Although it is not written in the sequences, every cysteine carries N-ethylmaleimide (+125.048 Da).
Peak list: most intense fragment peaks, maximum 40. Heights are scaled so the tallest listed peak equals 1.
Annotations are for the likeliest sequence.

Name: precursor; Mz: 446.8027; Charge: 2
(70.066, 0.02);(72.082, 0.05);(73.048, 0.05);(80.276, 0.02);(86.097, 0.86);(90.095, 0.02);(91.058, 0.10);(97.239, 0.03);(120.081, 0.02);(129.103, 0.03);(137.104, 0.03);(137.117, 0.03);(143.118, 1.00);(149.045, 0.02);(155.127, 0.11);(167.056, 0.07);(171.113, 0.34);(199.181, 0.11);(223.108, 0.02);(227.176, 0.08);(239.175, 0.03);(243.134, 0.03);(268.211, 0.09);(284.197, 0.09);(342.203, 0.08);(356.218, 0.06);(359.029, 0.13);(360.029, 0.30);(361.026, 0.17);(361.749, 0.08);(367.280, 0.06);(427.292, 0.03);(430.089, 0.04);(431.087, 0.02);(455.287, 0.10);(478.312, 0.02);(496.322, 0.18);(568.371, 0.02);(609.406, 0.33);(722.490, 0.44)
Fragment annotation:
- y1, 155.127
- y2, 268.211
- y3, 367.280
- y4, 496.322
- y5, 609.406
- y6, 722.490
- y6++, 361.749
- b2, 171.113
- b3, 284.197
- y1-H2O, 137.117
- y4-H2O, 478.312
- a2, 143.118
- internal LL-CO, 199.181
- internal LL, 227.176
- internal LE, 243.134
- internal LEV, 342.203
- internal LLE, 356.218
- internal LLEV, 455.287
- imm V, 72.082
- imm L/I, 86.097
Proposed peptide: GLLLEVIK[Label:13C(6)15N(2)] (confidence 0.99)
Monoisotopic mass: 891.5885 Da | Mass error: +2.7 ppm | From protein: Regulatory protein zeste (Dmel\CG3548, Q9W140) | Species: Drosophila melanogaster | Neutral mass: 891.591 Da | Order not fixed by the main ion series: G1-L2

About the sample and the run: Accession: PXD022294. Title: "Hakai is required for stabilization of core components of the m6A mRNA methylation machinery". Sample origin: Drosophila melanogaster. Sample details: strain: S2R+; material: cells; silac mix: Hakai knockdown (heavy) vs lacZ control knockdown (light), forward. Digested with trypsin. Fragmentation was carried out by HCD, with Q Exactive Plus as the instrument.